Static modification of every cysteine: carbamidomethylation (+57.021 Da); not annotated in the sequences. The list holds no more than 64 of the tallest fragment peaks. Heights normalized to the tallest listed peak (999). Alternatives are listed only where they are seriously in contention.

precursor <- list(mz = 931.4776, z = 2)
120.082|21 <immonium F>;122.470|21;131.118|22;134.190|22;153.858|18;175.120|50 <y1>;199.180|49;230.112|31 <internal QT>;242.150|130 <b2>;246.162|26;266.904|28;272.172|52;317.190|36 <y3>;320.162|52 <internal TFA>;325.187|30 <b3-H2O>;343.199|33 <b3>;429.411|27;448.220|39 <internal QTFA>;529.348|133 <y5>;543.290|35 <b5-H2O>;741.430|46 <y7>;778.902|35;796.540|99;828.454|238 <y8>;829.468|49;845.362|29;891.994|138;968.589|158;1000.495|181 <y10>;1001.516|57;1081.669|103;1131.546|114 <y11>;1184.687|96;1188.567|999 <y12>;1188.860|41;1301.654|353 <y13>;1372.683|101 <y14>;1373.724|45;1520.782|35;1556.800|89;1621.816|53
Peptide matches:
* IQTFAIGMGDSPDLVAAR - high, 99%
Modifications: none | Molecular formula: C81H132N22O26S | Mass error: +0.1 ppm | Intensity explained: 67% | Observed mass: 1860.941 Da | Residues whose order the peaks leave open: I1-Q2, G9-D10, P12-D13, L14-V15

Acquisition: The study's record names Spodoptera frugiperda and Trichoplusia ni. Conditions of this sample: strain: High Five; material: cells; extract: tryptic peptides, high pH reversed-phase prefractionated; method: MaxQuant Andromeda peak list, HCD FTMS. Protease for the digest: trypsin. Fragment m/z values are singly charged equivalents where a charge could be assigned, and as recorded otherwise.